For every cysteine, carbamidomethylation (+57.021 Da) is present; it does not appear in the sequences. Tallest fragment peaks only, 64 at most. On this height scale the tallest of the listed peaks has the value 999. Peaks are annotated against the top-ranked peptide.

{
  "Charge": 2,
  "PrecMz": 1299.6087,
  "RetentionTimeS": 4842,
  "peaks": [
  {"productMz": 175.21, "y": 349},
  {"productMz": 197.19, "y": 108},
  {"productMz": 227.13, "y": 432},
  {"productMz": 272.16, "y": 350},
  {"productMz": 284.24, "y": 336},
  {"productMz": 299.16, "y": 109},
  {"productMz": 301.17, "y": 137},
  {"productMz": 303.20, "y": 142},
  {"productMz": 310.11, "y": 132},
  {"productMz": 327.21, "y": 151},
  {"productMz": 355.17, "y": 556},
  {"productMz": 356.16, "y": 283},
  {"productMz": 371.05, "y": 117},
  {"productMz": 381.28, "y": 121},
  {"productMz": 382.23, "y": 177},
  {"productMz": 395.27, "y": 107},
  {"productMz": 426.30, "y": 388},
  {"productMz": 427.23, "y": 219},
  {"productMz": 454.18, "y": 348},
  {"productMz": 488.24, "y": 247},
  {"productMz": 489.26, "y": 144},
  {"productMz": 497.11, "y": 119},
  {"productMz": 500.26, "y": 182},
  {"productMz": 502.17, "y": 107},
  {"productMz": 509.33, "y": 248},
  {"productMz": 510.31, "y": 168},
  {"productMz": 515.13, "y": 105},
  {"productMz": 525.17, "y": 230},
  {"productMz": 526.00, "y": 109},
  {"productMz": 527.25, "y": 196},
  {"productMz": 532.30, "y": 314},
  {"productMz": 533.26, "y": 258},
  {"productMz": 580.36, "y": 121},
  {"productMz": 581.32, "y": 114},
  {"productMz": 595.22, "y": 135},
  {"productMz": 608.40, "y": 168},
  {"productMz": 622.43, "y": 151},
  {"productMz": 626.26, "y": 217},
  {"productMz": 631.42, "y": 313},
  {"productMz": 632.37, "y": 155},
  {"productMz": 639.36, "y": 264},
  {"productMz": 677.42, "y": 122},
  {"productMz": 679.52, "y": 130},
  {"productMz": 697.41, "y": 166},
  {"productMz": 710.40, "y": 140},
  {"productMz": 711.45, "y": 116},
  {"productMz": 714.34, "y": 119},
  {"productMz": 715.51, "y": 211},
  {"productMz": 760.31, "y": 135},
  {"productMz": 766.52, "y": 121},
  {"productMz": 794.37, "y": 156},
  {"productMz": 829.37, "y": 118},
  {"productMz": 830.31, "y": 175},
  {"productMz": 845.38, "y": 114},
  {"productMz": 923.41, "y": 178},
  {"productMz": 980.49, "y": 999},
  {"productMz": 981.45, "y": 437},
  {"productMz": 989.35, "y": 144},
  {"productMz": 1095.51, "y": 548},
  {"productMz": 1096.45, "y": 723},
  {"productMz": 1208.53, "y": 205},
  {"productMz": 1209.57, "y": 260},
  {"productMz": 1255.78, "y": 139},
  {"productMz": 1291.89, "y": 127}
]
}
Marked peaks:
175.21	y1 +R
532.30	y6
631.42	y7 +V
760.31	y8 +E
923.41	y9 +Y
980.49	y10 +G
1095.51	y11 +N[Deamidated]
1208.53	y12 +I
527.25	b6
626.26	b7 +V
697.41	b8 +A
509.33	b6-18
608.40	b7-18
794.37	b9-17
632.37	y7 isotope
981.45	y10 isotope
Candidate peptides:
- TAPEGAVANAYDMVIN[Deamidated]GYEVGGGSVR: 40%

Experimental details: Sample organism: Salmonella phage SPN3US. Experimental condition: material: cells; medium: M9CA medium with glucose. Protein digestion was performed with trypsin. Mass spectrometer used: Orbitrap Fusion Lumos. Fragment m/z values are accurate only to about 0.5.